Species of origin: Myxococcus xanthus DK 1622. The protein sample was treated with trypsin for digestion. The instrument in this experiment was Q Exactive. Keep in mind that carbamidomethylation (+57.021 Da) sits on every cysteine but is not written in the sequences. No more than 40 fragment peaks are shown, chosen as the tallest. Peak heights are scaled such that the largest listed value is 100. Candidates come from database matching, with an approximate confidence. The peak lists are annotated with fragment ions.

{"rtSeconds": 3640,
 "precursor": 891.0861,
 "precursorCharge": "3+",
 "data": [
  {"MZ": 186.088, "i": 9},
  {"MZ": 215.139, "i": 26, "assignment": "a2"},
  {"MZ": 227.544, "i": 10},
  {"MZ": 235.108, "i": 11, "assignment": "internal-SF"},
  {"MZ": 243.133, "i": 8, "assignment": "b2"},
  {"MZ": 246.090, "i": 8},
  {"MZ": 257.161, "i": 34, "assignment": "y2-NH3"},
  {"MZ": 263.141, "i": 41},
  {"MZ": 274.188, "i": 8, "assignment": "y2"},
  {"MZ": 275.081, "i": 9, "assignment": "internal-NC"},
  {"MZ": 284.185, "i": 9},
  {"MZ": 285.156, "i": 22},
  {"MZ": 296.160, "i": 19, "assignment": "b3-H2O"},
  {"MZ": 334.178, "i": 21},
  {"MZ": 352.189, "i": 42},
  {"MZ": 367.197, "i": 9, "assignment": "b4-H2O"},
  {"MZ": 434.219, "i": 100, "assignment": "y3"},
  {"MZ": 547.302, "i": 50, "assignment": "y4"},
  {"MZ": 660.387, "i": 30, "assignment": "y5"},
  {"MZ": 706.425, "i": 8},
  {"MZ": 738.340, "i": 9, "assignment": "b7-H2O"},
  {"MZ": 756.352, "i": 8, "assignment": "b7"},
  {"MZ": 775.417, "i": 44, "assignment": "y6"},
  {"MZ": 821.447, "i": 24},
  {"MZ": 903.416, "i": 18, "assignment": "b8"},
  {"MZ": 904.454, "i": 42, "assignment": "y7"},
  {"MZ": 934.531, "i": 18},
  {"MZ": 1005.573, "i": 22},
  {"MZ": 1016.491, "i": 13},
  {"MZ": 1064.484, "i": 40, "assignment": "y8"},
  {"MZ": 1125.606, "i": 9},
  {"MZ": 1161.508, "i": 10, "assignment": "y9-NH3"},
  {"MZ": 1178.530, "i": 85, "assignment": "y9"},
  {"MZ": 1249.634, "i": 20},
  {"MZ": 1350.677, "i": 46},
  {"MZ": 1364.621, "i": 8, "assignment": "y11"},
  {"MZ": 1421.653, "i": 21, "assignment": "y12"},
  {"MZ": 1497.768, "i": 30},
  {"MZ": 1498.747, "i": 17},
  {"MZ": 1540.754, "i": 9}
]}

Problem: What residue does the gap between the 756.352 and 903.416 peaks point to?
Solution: Delta = 147.064; match: phenylalanine (F) (residue mass 147.068).

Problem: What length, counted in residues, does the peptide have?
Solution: The peptide has 23 residues.

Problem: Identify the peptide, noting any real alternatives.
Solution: {"EIAAQQDFISFGSVNCEDLICVR": "99%"}

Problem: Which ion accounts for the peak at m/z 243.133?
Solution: At m/z 243.133: b2, corresponding to the first 2 residues (EI), charge 1+.

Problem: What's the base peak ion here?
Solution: That peak, m/z 434.219, is y3: the last 3 residues (CVR), charge 1+.

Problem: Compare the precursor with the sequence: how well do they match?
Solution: m/z calculated: 891.0879. Resulting error: -2.0 ppm.

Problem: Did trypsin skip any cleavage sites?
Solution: No, none.